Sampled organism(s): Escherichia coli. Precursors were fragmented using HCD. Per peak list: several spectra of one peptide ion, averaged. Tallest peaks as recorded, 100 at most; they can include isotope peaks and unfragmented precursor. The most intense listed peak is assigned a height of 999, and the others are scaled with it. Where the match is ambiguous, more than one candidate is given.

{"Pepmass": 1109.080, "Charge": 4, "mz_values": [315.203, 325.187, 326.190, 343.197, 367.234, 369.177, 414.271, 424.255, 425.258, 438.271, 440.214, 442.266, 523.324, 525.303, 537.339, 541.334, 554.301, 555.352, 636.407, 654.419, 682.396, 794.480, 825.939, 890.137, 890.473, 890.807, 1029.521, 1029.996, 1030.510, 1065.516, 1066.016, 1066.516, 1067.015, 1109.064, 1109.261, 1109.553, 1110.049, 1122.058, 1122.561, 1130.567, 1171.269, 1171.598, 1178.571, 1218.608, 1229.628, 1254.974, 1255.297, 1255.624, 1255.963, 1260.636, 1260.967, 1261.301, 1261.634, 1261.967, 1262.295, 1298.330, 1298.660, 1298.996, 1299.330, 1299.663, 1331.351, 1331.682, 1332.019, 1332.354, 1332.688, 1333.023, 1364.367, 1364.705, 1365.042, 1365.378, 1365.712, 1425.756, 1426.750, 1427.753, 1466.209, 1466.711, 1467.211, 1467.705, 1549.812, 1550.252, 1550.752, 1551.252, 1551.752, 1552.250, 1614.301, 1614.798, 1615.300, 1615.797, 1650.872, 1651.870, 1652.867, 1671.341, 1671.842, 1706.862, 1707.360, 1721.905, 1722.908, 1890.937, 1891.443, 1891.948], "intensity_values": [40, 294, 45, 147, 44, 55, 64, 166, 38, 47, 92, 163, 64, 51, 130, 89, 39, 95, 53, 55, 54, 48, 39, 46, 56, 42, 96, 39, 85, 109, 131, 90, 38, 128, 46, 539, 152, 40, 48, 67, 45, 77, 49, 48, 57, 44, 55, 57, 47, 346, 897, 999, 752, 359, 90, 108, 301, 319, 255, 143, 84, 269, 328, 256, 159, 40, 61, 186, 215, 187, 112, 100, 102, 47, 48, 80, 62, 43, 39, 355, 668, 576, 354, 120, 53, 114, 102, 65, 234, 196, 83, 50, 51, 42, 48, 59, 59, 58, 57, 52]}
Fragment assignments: 315.20 a4 | 325.19 b4-H2O | 326.19 b4-H2O isotope | 343.20 b4 | 367.23 internal VLPG | 369.18 internal PGDV | 414.27 a5 | 424.26 b5-H2O | 425.26 b5-H2O isotope | 440.21 internal PGDVA | 442.27 b5 | 523.32 b6-H2O | 541.33 b6 | 636.41 b7-H2O | 654.42 b7 | 825.94 y14 2+ | 1029.52 y8 | 1030.51 y8 isotope | 1130.57 y9 | 1229.63 y10 | 1260.64 y34 3+ | 1260.97 y34 3+ isotope | 1261.30 y34 3+ 2nd isotope | 1261.63 y34 3+ 3rd isotope | 1298.33 y35 3+ | 1298.66 y35 3+ isotope | 1299.00 y35 3+ 2nd isotope | 1299.33 y35 3+ 3rd isotope | 1331.35 y36 3+ | 1331.68 y36 3+ isotope | 1332.02 y36 3+ 2nd isotope | 1332.35 y36 3+ 3rd isotope | 1364.37 y37 3+ | 1364.71 y37 3+ isotope | 1365.04 y37 3+ 2nd isotope | 1365.38 y37 3+ 3rd isotope | 1425.76 y12 | 1426.75 y12 isotope | 1427.75 y12 2nd isotope | 1466.21 y25 2+ | 1466.71 y25 2+ isotope | 1467.21 y25 2+ 2nd isotope | 1467.71 y25 2+ 3rd isotope | 1550.25 y27 2+ | 1550.75 y27 2+ isotope | 1551.25 y27 2+ 2nd isotope | 1551.75 y27 2+ 3rd isotope | 1614.30 y28 2+ | 1614.80 y28 2+ isotope | 1615.30 y28 2+ 2nd isotope | 1615.80 y28 2+ 3rd isotope | 1650.87 y14 | 1651.87 y14 isotope | 1652.87 y14 2nd isotope | 1721.91 y15 | 1722.91 y15 isotope
Assignment: GVSVVVLPGDVALKPAPEGATMHWYHAPQPVVTPEEEELRK [probable]
Modifications: none | Formula: C201H314N52O59S | Intensity explained: 74% | Bonds covered: 13 of 40 | Stretches of unproven order: G1-V4, P8-L13, P15-A16, P17-H26, P28-Q29, P30-V31, P34-K41